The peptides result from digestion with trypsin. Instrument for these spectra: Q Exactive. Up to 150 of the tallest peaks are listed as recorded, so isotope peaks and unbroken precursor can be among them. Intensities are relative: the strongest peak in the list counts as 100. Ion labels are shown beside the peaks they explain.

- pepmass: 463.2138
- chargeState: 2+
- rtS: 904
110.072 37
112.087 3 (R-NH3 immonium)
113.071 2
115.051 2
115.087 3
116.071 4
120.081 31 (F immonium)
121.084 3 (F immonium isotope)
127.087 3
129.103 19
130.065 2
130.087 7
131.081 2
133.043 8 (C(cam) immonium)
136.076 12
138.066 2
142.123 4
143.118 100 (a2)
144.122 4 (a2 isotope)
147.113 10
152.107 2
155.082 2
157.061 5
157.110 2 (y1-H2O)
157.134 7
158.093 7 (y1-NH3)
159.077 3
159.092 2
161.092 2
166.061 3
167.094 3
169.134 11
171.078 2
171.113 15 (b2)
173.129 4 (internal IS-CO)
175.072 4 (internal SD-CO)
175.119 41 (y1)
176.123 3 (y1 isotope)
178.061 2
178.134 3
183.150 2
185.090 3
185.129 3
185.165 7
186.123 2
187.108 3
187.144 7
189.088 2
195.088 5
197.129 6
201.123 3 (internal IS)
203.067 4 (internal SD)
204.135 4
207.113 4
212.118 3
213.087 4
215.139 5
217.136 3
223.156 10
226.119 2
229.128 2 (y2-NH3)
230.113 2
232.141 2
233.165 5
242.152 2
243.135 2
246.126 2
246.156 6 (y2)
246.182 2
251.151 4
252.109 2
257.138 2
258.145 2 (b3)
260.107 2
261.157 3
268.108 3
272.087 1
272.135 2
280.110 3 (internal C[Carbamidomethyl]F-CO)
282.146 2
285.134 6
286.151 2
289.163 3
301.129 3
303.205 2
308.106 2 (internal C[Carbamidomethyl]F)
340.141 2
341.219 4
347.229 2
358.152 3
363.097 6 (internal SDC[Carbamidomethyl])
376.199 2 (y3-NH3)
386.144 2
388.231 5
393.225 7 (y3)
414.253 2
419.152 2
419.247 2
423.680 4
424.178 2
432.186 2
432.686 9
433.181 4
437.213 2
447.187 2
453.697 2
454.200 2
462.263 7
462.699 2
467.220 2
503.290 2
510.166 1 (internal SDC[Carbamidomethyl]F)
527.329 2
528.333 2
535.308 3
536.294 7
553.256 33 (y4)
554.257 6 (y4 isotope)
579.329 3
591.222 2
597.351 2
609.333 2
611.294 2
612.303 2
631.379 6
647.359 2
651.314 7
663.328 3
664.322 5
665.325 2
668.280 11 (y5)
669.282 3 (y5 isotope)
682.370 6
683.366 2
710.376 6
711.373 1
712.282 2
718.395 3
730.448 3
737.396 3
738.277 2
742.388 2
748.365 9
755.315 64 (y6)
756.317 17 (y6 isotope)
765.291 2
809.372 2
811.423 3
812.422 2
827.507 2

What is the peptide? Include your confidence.
GISDC[Carbamidomethyl]FAR
Confidence: 99%

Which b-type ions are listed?
b2 and b3.

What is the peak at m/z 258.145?
m/z 258.145, ion b3, the first 3 residues (GIS), charge 1+.

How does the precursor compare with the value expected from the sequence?
Error in ppm: +0.8 (calculated m/z 463.2135).

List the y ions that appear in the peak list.
y1, y2, y3, y4, y5 and y6.